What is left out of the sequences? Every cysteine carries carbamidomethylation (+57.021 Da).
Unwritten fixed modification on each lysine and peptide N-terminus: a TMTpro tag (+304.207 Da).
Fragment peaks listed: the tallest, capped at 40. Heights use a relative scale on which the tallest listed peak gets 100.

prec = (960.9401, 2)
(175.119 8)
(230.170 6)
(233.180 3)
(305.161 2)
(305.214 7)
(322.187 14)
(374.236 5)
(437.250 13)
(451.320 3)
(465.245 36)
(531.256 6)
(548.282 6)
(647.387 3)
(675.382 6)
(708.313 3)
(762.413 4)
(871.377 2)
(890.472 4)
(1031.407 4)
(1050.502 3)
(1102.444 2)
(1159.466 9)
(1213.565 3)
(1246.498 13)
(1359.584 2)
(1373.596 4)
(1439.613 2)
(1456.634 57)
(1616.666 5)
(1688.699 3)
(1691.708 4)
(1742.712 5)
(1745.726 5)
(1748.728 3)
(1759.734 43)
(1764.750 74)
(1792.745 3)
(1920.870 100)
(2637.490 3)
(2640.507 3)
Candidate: CPLSGACYCPEFR 99%
Modifications: only the fixed ones; Calculated monoisotopic mass: 1919.8653 Da; Matched intensity: 65%; Cleavages seen: 11 of 12; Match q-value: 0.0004; Order taken from the database: P10-E11
Fragment ions:
  175.119 y1
  305.161 y2-NH3
  305.214 whole tag
  322.187 y2
  437.250 a1
  465.245 b1
  531.256 y4-NH3
  548.282 y4
  647.387 a3
  675.382 b3
  708.313 y5
  762.413 b4
  871.377 y6
  890.472 b6
  1031.407 y7
  1050.502 b7
  1102.444 y8
  1159.466 y9
  1213.565 b8
  1246.498 y10
  1359.584 y11
  1373.596 b9
  1439.613 y12-NH3
  1456.634 y12
  1920.870 p

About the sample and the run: The analysed material came from Python bivittatus. The protease here was trypsin. Instrument = Q Exactive HF-X. Where isotope peaks gave a fragment's charge, it was converted to its singly charged m/z.